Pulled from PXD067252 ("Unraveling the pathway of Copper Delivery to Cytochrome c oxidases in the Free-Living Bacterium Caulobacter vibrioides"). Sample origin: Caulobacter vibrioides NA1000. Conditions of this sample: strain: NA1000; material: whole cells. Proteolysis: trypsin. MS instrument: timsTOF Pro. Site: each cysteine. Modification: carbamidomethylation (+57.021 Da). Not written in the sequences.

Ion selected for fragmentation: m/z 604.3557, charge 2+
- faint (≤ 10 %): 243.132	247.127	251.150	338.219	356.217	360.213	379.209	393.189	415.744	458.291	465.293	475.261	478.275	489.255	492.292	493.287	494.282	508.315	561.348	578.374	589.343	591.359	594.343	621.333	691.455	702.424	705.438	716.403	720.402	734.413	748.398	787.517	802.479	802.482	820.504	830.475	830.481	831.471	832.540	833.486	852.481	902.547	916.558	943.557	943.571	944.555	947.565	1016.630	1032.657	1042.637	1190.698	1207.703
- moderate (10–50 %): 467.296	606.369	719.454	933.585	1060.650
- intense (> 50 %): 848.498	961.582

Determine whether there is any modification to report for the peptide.
No modifications to list.

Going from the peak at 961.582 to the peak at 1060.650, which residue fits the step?
The peaks are 99.068 apart, matching valine (V) with residue mass 99.068.

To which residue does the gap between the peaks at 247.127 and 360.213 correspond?
The difference is 113.086, which corresponds to leucine or isoleucine (L/I), residue mass 113.084.

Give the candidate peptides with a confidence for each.
KVQHLLEIVE
Assignment confidence: 99%
Close rivals: none found

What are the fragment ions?
* 243.132 = int(LE)
* 247.127 = y2
* 251.150 = int(HL)
* 338.219 = b3-H2O
* 356.217 = int(LLE)
* 360.213 = y3
* 379.209 = int(QHL)
* 415.744 = b7-H2O^2+
* 465.293 = a4
* 478.275 = int(VQHL)
* 489.255 = y4
* 492.292 = int(QHLL)
* 493.287 = b4
* 578.374 = a5
* 589.343 = b5-NH3
* 606.369 = b5
* 691.455 = a6
* 702.424 = b6-NH3
* 719.454 = b6
* 820.504 = a7
* 830.481 = b7-H2O
* 831.471 = b7-NH3
* 848.498 = b7
* 852.481 = y7
* 933.585 = a8
* 943.571 = b8-H2O
* 944.555 = b8-NH3
* 961.582 = b8
* 1032.657 = a9
* 1042.637 = b9-H2O
* 1060.650 = b9
* 1207.703 = precursor

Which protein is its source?
Large ribosomal subunit protein uL30 (rpmD, B8H4F2), residues 52 to 61.

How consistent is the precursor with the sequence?
By calculation the m/z is 604.3559, which means an error of -0.3 ppm.